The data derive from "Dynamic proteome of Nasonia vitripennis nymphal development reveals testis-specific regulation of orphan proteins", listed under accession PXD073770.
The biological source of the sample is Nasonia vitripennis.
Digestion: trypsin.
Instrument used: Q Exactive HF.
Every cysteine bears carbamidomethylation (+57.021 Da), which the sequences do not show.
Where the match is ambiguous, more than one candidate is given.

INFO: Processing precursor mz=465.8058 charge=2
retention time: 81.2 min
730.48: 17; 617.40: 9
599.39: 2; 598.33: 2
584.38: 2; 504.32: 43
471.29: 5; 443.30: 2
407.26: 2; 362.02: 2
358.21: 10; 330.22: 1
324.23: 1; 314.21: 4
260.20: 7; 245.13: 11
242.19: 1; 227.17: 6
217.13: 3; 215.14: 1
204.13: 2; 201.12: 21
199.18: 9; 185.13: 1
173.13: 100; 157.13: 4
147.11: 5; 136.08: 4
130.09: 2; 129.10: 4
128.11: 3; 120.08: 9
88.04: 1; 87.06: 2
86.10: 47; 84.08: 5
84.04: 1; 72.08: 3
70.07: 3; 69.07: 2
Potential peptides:
#1 SIILPFIK: 99%
Theoretical neutral mass: 929.5950 Da
Matched intensity: 90%
Bonds covered: 6 of 7
From protein: Venom acid phosphatase Acph-1 (A0A7M7QRZ9)
Location: 143-150
Species: Nasonia vitripennis
Fragment assignments:
147.11: y1
260.20: y2
407.26: y3
504.32: y4
617.40: y5
730.48: y6
201.12: b2
314.21: b3
129.10: y1-H2O
130.09: y1-NH3
242.19: y2-H2O
173.13: a2
199.18: int II-CO
217.13: int PF-CO
227.17: int II
245.13: int PF
324.23: int ILP
358.21: int LPF
471.29: int ILPF
70.07: immonium P
84.08: immonium K-NH3
86.10: immonium L/I
120.08: immonium F